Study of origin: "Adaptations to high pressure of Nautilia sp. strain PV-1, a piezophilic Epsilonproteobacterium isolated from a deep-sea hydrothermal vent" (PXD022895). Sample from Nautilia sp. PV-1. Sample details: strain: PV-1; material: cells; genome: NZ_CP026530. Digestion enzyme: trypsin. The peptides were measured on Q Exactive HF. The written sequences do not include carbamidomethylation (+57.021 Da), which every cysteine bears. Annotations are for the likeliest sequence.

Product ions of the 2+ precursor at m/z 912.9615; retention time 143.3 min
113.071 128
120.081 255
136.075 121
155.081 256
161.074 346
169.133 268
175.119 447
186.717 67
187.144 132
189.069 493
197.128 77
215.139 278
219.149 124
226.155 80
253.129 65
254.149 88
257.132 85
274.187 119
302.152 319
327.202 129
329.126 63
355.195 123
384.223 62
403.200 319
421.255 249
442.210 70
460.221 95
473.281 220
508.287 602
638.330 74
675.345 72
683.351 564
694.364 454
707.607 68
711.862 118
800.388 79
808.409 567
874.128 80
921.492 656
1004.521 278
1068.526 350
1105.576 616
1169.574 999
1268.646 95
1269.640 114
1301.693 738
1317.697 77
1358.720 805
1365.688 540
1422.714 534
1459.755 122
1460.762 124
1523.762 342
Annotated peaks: 120.081 -> imm F | 155.081 -> int GP | 161.074 -> a2 | 169.133 -> int PV-28 | 175.119 -> y1 | 187.144 -> int LT-28 | 189.069 -> b2 | 197.128 -> int PV | 215.139 -> int LT | 254.149 -> int GPV | 274.187 -> y2 | 302.152 -> b3 | 355.195 -> int TGPV | 403.200 -> b4 | 421.255 -> y3 | 442.210 -> b5-18 | 460.221 -> b5 | 508.287 -> y4 | 638.330 -> b7-18 | 683.351 -> y11^2 | 694.364 -> y5 | 711.862 -> y12^2 | 808.409 -> y6 | 921.492 -> y7 | 1068.526 -> y8 | 1105.576 -> y9-64 | 1169.574 -> y9 | 1268.646 -> y10 | 1269.640 -> y10 13C | 1301.693 -> y11-64 | 1358.720 -> y12-64 | 1365.688 -> y11 | 1422.714 -> y12 | 1523.762 -> y13
Assignment: GMLTGPVTM[Oxidation]LNWSFVR
ID confidence: very high
Chemical formula: C82H129N21O22S2; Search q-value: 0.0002; Measured neutral mass: 1823.908 Da; Order not shown by the fragments: G1-M2